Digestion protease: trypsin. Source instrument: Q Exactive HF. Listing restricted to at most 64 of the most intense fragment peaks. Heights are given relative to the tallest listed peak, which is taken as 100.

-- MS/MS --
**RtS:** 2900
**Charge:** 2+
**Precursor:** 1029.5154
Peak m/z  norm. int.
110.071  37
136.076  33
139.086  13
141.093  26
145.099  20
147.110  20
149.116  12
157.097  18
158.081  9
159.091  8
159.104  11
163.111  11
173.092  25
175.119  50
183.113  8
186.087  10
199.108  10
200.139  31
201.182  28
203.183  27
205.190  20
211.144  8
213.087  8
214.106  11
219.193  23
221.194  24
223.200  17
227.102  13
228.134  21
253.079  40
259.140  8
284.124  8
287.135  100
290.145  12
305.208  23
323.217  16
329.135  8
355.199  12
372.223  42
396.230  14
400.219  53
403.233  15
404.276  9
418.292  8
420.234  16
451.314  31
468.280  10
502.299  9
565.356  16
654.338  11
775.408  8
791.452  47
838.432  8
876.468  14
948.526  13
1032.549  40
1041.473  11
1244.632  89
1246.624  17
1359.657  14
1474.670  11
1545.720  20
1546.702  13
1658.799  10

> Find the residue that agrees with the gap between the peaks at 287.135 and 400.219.
The match is leucine or isoleucine (L/I): gap 113.084, residue mass 113.084.

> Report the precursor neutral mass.
Multiplying (m/z − 1.00728) by 2 gives a neutral mass of 2057.016 Da.

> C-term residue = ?
It is arginine (R).

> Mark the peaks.
175.119 -> y1, 290.145 -> y2, 403.233 -> y3, 502.299 -> y4, 775.408 -> y6, 876.468 -> y7, 1032.549 -> y9, 1244.632 -> y11, 1359.657 -> y12, 1545.720 -> y14, 1658.799 -> y15, 173.092 -> b2, 287.135 -> b3, 400.219 -> b4, 145.099 -> a2, 259.140 -> a3, 372.223 -> a4

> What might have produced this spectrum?
TANIIADDPDGVTC[Carbamidomethyl]LVIDR
Confidence: 99%

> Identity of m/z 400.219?
The signal at m/z 400.219 corresponds to b4, namely the first 4 residues (TANI), charge 1+.

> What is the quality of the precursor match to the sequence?
The theoretical m/z is 1029.5122, which gives an error of +3.1 ppm.

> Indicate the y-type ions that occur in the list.
y1, y2, y3, y4, y6, y7, y9, y11, y12, y14 and y15.